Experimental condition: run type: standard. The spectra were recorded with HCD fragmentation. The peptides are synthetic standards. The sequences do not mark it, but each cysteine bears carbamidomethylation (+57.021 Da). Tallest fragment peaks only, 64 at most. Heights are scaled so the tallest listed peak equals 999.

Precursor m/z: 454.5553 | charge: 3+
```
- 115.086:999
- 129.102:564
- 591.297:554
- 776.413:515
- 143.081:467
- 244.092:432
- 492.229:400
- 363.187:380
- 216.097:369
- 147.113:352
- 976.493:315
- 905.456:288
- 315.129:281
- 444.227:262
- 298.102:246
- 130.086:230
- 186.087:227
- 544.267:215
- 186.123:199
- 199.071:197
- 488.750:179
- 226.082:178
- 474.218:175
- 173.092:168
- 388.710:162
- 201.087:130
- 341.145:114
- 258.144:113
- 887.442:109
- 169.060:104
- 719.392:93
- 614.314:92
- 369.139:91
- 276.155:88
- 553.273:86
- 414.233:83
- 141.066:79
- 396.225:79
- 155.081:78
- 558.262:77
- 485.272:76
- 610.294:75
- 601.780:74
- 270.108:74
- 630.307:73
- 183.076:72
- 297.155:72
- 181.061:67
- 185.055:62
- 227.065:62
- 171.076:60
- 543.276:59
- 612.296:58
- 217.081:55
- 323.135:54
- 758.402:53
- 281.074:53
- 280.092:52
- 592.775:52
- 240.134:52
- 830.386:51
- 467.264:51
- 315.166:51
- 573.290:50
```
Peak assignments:
147.113	y1 +K
276.155	y2 +E
363.187	y3 +S
492.229	y4 +E
591.297	y5 +V
719.392	y6 +K
776.413	y7 +G
388.710	y7²⁺
905.456	y8 +E
976.493	y9 +A
488.750	y9²⁺
553.273	y10²⁺ +E
610.294	y11²⁺ +N
143.081	b2 +AA
129.102	y1-H2O
130.086	y1-NH3
258.144	y2-H2O
173.092	y3-H2O²⁺
474.218	y4-H2O
573.290	y5-H2O
758.402	y7-H2O
887.442	y8-H2O
444.227	y8-H2O²⁺
544.267	y10-H2O²⁺
601.780	y11-NH3²⁺
369.139	b4-NH3
115.086	a2
183.076	int EA-H2O
186.087	int AN
186.123	int GK
199.071	int ES-H2O
201.087	int EA
216.097	int NE-CO
217.081	int ES
226.082	int NE-H2O
244.092	int NE
297.155	int EGK-H2O
315.129	int ANE
315.166	int EGK
414.233	int EGKV
Proposed peptide: AANEAEGKVESEK
Confidence: 99%
Modifications: none
Molecular formula: C55H92N16O24
Theoretical neutral mass: 1360.6470 Da
Intensity explained: 84%
Precursor neutral mass: 1360.644 Da
Order not shown by the fragments: none